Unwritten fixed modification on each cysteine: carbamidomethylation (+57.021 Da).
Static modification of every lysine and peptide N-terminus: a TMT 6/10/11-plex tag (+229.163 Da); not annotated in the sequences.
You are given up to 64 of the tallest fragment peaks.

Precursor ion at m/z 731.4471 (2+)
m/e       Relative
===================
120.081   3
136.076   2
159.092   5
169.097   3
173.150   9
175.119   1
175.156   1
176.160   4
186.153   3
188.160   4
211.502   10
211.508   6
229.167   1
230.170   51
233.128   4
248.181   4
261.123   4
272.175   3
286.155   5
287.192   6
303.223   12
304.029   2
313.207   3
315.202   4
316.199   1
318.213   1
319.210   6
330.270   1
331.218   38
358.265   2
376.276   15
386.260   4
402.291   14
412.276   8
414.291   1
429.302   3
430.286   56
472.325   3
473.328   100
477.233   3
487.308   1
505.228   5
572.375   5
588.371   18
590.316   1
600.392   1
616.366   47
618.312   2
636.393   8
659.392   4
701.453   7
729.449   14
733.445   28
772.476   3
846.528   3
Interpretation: TVWIPYPK (0.99)
Mods: only the fixed ones; Molecular formula: C67[13C]8H114N12[15N]2O15; Calculated monoisotopic mass: 1460.8797 Da; Precursor mass error: -0.0 ppm; Share of listed intensity explained: 79%; Cleavages seen: 7 of 7; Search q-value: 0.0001; From protein: Dipeptidyl peptidase 4 (Dpp4, P28843); Precursor neutral mass: 1460.880 Da
Peak labels:
136.08,imm(Y)
159.09,imm(W)
230.17,tag ion
233.13,internal-PY-28
261.12,internal-PY
286.16,internal-VW
303.22,a1
331.22,b1
358.27,y1-18
376.28,y1
402.29,a2
412.28,b2-18
430.29,b2
473.33,y2
588.37,a3
616.37,b3
636.39,y3
701.45,a4
729.45,b4
733.45,y4
846.53,y5

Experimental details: Biological source: Mus musculus. Conditions of this sample: material: liver. Protease for the digest: trypsin. Note that the instrument was Q Exactive HF.